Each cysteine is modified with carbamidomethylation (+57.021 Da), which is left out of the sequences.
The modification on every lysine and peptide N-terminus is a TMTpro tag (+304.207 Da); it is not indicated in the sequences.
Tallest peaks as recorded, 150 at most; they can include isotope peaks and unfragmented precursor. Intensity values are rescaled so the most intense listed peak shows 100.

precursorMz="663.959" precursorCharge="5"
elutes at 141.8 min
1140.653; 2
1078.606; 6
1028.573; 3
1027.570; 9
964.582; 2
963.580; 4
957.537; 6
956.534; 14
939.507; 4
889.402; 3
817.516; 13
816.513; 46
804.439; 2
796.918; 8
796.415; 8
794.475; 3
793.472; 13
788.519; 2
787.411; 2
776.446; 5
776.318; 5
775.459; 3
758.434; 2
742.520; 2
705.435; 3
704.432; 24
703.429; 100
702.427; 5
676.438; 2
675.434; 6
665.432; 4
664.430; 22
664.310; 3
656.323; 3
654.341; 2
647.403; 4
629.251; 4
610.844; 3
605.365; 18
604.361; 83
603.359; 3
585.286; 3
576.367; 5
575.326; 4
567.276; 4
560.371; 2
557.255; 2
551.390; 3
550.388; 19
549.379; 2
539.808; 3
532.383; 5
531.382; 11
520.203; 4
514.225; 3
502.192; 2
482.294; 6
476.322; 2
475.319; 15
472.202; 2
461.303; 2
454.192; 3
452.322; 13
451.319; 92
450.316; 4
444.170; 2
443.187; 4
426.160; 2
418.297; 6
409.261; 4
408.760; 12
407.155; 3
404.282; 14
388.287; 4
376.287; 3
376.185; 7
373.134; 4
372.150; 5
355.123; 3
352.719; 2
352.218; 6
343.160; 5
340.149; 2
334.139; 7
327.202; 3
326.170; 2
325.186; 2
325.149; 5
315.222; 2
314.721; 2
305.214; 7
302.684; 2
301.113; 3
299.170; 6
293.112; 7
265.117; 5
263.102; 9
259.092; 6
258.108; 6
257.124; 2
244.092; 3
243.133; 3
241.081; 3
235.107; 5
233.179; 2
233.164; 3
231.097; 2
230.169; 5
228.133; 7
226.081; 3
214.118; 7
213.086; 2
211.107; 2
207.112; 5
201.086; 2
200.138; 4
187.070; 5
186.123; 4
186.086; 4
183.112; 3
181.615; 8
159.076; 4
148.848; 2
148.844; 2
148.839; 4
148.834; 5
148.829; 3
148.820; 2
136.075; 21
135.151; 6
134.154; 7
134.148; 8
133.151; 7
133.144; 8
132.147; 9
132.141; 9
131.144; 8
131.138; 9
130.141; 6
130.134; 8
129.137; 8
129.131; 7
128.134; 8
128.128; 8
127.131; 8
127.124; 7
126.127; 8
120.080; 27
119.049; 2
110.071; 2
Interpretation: VAEVLFDAADANAIEEVNLAYENVK - 99%
Formula: C136[13C]14H237N31[15N]4O48; Backbone bonds with an ion: 13 of 24; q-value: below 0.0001; Measured neutral mass: 3314.759 Da; Residues the ladder does not order: A8-N18, E22-N23
Fragment assignments: 451.319 is y1 +K, 550.388 is y2 +V, 793.472 is y4 +EN, 956.534 is y5 +Y, 1027.570 is y6 +A, 1140.653 is y7 +L, 404.282 is b1 +V, 475.319 is b2 +A, 604.361 is b3 +E, 703.429 is b4 +V, 816.513 is b5 +L, 963.580 is b6 +F, 1078.606 is b7 +D, 647.403 is y3-NH3, 775.459 is y4-H2O, 776.446 is y4-NH3, 939.507 is y5-NH3, 376.287 is a1, 576.367 is a3, 675.434 is a4, 788.519 is a5, 159.076 is internal DA-CO, 186.086 is internal AN, 186.123 is internal VN-CO, 187.070 is internal DA, 200.138 is internal NL-CO, 201.086 is internal AE, 207.112 is internal AY-CO, 214.118 is internal VN, 226.081 is internal EN-H2O, 228.133 is internal NL, 231.097 is internal EE-CO, 235.107 is internal AY, 241.081 is internal EE-H2O, 243.133 is internal IE, 244.092 is internal EN, 257.124 is internal ANA, 258.108 is internal DAA, 259.092 is internal EE, 263.102 is internal FD, 265.117 is internal YE-CO, 293.112 is internal YE, 299.170 is internal NAI, 301.113 is internal DAN, 325.149 is internal EVN-H2O, 327.202 is internal VNL, 334.139 is internal FDA, 343.160 is internal EVN, 372.150 is internal ADAN, 373.134 is internal DAAD, 376.185 is internal LFD, 407.155 is internal YEN, 472.202 is internal EEVN, 120.080 is immonium F, 136.075 is immonium Y, 305.214 is cleaved tag, 126.127 is reporter ion, 127.124 is reporter ion, 127.131 is reporter ion, 128.128 is reporter ion, 128.134 is reporter ion, 129.131 is reporter ion, 129.137 is reporter ion, 130.134 is reporter ion, 130.141 is reporter ion, 131.138 is reporter ion, 131.144 is reporter ion, 132.141 is reporter ion, 132.147 is reporter ion, 133.144 is reporter ion, 133.151 is reporter ion, 134.148 is reporter ion, 134.154 is reporter ion, 135.151 is reporter ion, 452.322 is y1 iso1, 476.322 is b2 iso1, 551.390 is y2 iso1, 605.365 is b3 iso1, 676.438 is a4 iso1, 704.432 is b4 iso1, 705.435 is b4 iso2, 794.475 is y4 iso1, 817.516 is b5 iso1, 957.537 is y5 iso1, 964.582 is b6 iso1, 1028.573 is y6 iso1

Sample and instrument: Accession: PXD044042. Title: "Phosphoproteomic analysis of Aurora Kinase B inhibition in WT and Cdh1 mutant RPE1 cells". Sample: Homo sapiens. Conditions of this sample: strain: RPE1; material: cells; tmt mix: wild type and Cdh1 mutant, barasertib and untreated. Enzyme: trypsin. Mass spectrometer: Orbitrap Eclipse. Fragmentation method: HCD.